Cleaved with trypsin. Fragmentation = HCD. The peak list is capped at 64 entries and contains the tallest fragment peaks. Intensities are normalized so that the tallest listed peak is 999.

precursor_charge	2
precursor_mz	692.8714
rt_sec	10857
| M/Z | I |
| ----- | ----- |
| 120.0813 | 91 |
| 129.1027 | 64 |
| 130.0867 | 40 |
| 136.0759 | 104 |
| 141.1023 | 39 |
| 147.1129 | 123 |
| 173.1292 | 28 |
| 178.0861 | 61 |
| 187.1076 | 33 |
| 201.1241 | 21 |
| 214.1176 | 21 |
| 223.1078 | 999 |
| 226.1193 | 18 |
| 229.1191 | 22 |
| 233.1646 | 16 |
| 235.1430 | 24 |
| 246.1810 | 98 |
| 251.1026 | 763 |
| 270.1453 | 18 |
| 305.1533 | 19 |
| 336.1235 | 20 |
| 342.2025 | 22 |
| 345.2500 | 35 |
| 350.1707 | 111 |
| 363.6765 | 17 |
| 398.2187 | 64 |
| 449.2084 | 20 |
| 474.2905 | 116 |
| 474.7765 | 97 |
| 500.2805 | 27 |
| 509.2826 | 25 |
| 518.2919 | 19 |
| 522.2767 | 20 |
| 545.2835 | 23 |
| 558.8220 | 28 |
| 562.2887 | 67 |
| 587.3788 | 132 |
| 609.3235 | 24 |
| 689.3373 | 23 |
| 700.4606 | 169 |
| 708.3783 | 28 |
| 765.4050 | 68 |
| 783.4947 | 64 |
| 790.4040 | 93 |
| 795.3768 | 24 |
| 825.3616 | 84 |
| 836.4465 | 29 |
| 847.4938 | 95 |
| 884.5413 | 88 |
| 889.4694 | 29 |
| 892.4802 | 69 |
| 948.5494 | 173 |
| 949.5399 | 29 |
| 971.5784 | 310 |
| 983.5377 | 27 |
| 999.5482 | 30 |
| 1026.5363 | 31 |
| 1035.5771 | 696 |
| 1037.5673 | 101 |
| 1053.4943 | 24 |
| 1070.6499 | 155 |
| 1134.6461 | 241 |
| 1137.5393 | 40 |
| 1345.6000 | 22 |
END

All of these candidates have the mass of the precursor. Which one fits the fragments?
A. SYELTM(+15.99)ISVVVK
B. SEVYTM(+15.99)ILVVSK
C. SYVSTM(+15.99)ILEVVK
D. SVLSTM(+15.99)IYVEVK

C. Totals of matched b and y ions: 5 for A, 1 for B, 14 for C and 4 for D.

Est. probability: 99%
Ion assignments: 129.1027: y_1-18, 130.0867: y_1-17, 136.0759: immonium Y, 147.1129: y_1, 187.1076: int(VS), 201.1241: int(EV-28), 223.1078: a_2, 229.1191: int(EV), 246.1810: y_2, 251.1026: b_2, 336.1235: int(STM(+15.99)), 342.2025: int(LEV), 345.2500: y_3, 350.1707: b_3, 449.2084: int(STM(+15.99)I), 474.2905: y_4, 474.7765: y_8(2+), 509.2826: y_9-18(2+), 518.2919: y_9(2+), 558.8220: y_10-18(2+), 587.3788: y_5, 700.4606: y_6, 783.4947: y_7-64, 847.4938: y_7, 884.5413: y_8-64, 948.5494: y_8, 971.5784: y_9-64, 1035.5771: y_9, 1070.6499: y_10-64, 1134.6461: y_10